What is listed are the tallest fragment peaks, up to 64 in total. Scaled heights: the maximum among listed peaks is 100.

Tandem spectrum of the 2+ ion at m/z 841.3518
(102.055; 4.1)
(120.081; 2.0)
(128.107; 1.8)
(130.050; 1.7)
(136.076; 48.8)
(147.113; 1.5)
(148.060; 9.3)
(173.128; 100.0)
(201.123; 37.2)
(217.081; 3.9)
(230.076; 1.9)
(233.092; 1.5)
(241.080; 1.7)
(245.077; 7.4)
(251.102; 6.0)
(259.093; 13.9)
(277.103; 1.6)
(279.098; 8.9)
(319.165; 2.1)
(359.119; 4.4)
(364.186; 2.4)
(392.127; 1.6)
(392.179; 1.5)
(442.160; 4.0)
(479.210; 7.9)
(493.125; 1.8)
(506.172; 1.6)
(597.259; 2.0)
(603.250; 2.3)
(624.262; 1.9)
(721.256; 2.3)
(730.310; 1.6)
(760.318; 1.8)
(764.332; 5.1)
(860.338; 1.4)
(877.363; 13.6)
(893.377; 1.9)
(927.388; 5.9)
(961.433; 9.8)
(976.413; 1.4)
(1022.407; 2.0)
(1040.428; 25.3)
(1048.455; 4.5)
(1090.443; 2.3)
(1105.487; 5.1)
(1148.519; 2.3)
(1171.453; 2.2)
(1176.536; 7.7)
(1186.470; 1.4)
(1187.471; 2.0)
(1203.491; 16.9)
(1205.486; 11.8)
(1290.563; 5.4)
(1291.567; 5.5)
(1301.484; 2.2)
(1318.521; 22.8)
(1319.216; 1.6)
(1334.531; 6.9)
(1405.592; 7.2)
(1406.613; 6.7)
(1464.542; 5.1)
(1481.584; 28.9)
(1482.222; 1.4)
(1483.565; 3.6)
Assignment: SIYDYYRSGANDEE, probability 0.99
Modified residues: none | Mass error: -0.8 ppm | Intensity explained: 85% | Cleavages seen: 12 of 13 | Protein's organism: Homo sapiens | Residues whose order the peaks leave open: S1-I2
Peak identities:
148.060,y1
277.103,y2
392.127,y3
506.172,y4
721.256,y7
877.363,y8
1040.428,y9
1203.491,y10
1318.521,y11
1481.584,y12
201.123,b2
364.186,b3
479.210,b4
961.433,b7
1048.455,b8
1105.487,b9
1176.536,b10
1290.563,b11
1405.592,b12
130.050,y1-H2O
259.093,y2-H2O
860.338,y8-NH3
1022.407,y9-H2O
1186.470,y10-NH3
1301.484,y11-NH3
1464.542,y12-NH3
624.262,b5-H2O
173.128,a2
217.081,internal-DE-CO
230.076,internal-ND
245.077,internal-DE
251.102,internal-YD-CO
279.098,internal-YD
359.119,internal-NDE
392.179,internal-IYD
442.160,internal-YDY
102.055,Imm-E
136.076,Imm-Y
1291.567,b11 13C

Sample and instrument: Sample from Homo sapiens. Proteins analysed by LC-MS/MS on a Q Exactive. Experimental condition: method: Q Exactive, LC-MS/MS. Fragmentation used: HCD.